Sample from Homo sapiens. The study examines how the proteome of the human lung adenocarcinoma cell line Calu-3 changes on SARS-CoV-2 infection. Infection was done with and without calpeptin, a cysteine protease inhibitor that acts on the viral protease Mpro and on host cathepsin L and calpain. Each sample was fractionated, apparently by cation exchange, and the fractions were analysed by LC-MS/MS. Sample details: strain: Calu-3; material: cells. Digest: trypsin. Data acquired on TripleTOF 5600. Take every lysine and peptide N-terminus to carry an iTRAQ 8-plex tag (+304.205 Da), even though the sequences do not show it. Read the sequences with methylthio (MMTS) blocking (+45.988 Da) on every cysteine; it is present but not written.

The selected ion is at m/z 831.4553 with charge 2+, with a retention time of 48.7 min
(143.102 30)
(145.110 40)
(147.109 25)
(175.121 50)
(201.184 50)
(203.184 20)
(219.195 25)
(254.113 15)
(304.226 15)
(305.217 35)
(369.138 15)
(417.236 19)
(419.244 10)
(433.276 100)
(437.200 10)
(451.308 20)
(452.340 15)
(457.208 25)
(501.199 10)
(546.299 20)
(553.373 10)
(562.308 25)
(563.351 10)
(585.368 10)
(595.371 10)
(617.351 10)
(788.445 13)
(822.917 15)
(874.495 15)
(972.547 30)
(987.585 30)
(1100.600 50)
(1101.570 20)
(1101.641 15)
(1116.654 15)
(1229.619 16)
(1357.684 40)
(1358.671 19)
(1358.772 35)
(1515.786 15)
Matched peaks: 175.121: y1, 305.217: intact tag, 433.276: b1, 546.299: y4, 562.308: b2, 874.495: b5, 972.547: y8, 987.585: b6, 1100.600: y9, 1229.619: y10, 1358.772: b9
Best hit: QEQALLEEIER
Match probability: 99%
Modifications: only the fixed ones; Molecular formula: C64[13C]7H120N19[15N]O25; Theoretical neutral mass: 1660.8939 Da; Explained intensity: 43%; Source protein: Plectin (PLEC, Q15149); Neutral mass: 1660.896 Da